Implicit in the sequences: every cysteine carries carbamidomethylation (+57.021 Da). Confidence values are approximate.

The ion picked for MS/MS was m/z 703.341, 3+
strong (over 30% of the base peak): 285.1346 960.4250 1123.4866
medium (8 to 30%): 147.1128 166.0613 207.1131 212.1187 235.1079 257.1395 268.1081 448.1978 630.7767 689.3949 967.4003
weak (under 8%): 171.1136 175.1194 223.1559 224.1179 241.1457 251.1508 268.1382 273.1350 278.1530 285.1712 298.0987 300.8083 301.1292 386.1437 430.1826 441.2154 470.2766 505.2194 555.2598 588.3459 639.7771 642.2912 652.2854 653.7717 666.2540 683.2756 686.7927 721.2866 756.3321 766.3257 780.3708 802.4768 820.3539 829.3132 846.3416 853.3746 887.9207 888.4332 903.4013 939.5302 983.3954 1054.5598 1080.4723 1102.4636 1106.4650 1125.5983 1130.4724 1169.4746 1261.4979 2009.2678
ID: YAVNTHCHADHITGSGVLR
P(correct): 99%
Mods: only the fixed ones
Matched intensity: 17%
Cleavages seen: 11 of 18
Organism: Rattus norvegicus
Observed mass: 2107.001 Da
Order not shown by the fragments: Y1-A2, N4-T5, H6-C7, G14-L18
Peak identities: 175.1194 (y1), 588.3459 (y6), 689.3949 (y7), 802.4768 (y8), 939.5302 (y9), 470.2766 (y9^2), 1054.5598 (y10), 1125.5983 (y11), 780.3708 (y14^2), 887.9207 (y16^2), 235.1079 (b2), 846.3416 (b7), 1169.4746 (b10), 653.7717 (b11^2), 207.1131 (a2)

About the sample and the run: Source species: Rattus norvegicus. Experimental condition: strain: Sprague-Dawley; material: liver; treatment: none (standard diet alone); dose: 0 mg/kg body weight; medium: standard diet; time: 12 weeks. For digestion, trypsin was used. The instrument in this experiment was Q Exactive; ions were fragmented by HCD.